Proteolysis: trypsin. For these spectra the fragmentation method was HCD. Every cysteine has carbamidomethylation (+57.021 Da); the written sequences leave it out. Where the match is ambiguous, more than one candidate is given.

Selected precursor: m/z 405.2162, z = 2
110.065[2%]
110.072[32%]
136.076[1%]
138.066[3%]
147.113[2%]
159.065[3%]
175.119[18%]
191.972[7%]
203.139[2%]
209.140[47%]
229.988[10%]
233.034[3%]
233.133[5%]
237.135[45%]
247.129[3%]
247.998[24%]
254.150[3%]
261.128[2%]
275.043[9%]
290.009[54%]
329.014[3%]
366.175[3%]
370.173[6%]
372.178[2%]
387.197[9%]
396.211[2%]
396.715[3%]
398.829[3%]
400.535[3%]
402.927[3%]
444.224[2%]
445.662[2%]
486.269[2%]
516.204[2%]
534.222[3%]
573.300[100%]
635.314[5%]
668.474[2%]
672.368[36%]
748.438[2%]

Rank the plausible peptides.
1. HVSVPDR	almost certain, 99%

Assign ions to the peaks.
573.300 → y5
209.140 → a2
237.135 → b2
672.368 → y6
110.072 → immonium H
175.119 → y1
387.197 → y3
370.173 → y3-NH3
635.314 → b6
396.211 → precursor-H2O++
486.269 → y4

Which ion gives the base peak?
It is y5 at m/z 573.300: the last 5 residues (SVPDR), charge 1+.